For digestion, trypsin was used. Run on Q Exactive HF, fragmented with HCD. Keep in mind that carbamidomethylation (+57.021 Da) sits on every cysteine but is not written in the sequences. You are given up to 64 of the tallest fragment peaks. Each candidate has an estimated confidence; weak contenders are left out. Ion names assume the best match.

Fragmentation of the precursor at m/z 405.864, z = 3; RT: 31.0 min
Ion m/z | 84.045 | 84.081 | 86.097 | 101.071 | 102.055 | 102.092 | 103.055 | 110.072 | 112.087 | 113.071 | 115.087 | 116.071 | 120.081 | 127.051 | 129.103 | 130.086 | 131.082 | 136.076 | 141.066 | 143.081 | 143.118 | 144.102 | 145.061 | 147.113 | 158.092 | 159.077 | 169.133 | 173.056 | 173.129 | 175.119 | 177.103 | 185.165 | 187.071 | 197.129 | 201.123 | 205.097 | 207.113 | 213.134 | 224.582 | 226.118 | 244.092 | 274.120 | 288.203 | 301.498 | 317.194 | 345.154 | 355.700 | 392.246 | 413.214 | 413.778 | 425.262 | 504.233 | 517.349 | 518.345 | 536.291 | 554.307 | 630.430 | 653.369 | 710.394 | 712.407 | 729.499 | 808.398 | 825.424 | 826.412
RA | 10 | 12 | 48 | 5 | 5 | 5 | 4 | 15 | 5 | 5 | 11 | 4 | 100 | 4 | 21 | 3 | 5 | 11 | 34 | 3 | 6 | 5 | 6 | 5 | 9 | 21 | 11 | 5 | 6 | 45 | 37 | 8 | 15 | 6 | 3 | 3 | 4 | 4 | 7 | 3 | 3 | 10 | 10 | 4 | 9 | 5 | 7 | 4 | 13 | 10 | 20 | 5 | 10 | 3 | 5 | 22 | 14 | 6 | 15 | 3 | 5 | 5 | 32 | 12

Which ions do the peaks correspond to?
120.081 Imm-F; 86.097 Imm-L/I; 175.119 y1; 177.103 internal GF-CO; 825.424 y7; 554.307 y4; 159.077 a2; 425.262 y3; 187.071 b2; 110.072 Imm-H; 710.394 y6; 413.214 y7++; 288.203 y2; 84.045 Imm-E-H2O; 158.092 y1-NH3; 355.700 y6++; 653.369 y5; 145.061 internal DG-CO; 102.055 Imm-E; 808.398 y7-NH3; 173.056 internal DG; 536.291 y4-H2O; 112.087 Imm-R-NH3; 213.134 y3++; 205.097 internal GF; 244.092 b3

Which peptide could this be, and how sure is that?
ADGFDGVEHLR (very high)

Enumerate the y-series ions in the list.
y1, y2, y3, y4, y5, y6 and y7.

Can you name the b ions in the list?
b2 and b3.